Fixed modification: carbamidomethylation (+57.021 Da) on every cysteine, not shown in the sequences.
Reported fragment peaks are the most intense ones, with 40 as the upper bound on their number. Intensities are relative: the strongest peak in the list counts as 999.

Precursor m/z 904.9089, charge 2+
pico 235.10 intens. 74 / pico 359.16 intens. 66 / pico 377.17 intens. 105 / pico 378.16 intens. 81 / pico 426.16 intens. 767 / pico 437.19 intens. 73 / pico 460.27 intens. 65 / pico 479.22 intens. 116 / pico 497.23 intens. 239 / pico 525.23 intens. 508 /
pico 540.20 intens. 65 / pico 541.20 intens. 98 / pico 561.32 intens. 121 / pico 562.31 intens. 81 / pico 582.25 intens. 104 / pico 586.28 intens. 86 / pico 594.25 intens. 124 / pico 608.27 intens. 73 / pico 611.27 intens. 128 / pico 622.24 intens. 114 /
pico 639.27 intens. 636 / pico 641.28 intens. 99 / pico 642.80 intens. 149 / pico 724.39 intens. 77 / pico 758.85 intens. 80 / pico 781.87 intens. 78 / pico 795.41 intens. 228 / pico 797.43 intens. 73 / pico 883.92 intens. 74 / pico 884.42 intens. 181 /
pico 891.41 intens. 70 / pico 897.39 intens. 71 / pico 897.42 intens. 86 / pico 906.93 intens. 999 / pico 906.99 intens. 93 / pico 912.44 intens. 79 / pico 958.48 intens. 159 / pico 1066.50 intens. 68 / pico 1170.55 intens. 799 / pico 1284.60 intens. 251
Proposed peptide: FDYVNPDYAYTALEK - confident, 99%
Chemical formula: C85H117N17O27
Calculated monoisotopic mass: 1807.8305 Da
Error: -15.0 ppm
Intensity explained: 58%
Backbone bonds with an ion: 7 of 14
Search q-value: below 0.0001
Observed mass: 1807.803 Da
Residues whose order the peaks leave open: F1-Y3, P6-D7, A9-Y10, A12-K15
Ion assignments: 460.27 y4, 561.32 y5, 795.41 y7, 958.48 y8, 1170.55 y10, 1284.60 y11, 642.80 y11^2, 426.16 b3, 525.23 b4, 639.27 b5, 622.24 b5-NH3, 235.10 a2, 497.23 a4, 611.27 a5, 378.16 internal DYV

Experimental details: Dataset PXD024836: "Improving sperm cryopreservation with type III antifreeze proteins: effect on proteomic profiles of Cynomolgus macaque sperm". Sample conditions: organism: Macaca fascicularis; material: sperm. Cleaved with trypsin. MS used: timsTOF Pro.